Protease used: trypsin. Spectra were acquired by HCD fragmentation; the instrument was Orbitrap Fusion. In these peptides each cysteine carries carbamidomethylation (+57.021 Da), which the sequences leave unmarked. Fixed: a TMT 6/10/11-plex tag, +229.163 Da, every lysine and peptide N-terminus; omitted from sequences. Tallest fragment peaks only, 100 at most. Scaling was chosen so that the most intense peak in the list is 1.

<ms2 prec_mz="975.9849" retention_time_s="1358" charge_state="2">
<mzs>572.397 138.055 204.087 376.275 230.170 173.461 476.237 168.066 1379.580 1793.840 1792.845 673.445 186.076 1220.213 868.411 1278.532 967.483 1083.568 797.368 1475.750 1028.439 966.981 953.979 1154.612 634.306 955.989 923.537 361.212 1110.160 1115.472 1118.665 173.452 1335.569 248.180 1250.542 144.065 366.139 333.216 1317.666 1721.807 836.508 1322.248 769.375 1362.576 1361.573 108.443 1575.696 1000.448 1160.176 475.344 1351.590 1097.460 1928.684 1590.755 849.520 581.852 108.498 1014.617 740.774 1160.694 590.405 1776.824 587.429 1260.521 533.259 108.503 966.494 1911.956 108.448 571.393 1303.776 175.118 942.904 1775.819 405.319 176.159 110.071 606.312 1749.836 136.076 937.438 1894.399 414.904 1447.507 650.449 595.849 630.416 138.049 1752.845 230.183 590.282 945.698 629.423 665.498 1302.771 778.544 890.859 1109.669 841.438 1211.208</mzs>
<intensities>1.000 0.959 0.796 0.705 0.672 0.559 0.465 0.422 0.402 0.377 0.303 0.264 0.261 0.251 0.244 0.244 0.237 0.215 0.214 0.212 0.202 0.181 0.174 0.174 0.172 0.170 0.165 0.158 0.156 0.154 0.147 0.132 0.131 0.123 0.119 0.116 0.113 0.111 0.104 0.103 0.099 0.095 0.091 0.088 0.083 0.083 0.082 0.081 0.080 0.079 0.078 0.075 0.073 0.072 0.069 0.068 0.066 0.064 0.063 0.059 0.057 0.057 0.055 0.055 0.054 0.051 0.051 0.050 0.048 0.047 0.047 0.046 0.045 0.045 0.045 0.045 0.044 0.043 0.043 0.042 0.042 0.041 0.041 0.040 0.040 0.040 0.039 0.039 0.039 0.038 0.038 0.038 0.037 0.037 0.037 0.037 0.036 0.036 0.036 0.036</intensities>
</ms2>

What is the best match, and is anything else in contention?
MDGTYACSYTPVK
Match probability: 99%
Other possibilities: none

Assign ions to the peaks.
| m/z | ion |
|---|---|
| 136.076 | immonium Y |
| 230.170 | whole tag |
| 333.216 | a1+ |
| 361.212 | b1+ |
| 376.275 | y1+ |
| 475.344 | y2+ |
| 476.237 | b2+ |
| 533.259 | b3+ |
| 572.397 | y3+ |
| 606.312 | a4+ |
| 634.306 | b4+ |
| 673.445 | y4+ |
| 769.375 | a5+ |
| 797.368 | b5+ |
| 836.508 | y5+ |
| 868.411 | b6+ |
| 923.537 | y6+ |
| 966.981 | precursor-H2O++ |
| 967.483 | precursor-NH3++ |
| 1000.448 | a7+ |
| 1028.439 | b7+ |
| 1083.568 | y7+ |
| 1097.460 | b8-H2O+ |
| 1115.472 | b8+ |
| 1154.612 | y8+ |
| 1250.542 | a9+ |
| 1260.521 | b9-H2O+ |
| 1278.532 | b9+ |
| 1317.666 | y9+ |
| 1351.590 | a10+ |
| 1361.573 | b10-H2O+ |
| 1362.576 | b10-H2O+ iso1 |
| 1379.580 | b10+ |
| 1475.750 | y11+ |
| 1575.696 | b12+ |
| 1590.755 | y12+ |

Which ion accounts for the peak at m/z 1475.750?
Peak m/z 1475.750 -> y11+: the last 11 residues (GTYACSYTPVK), charge 1+.

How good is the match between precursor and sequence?
That is an error of -4.1 ppm, since the calculated m/z is 975.9889.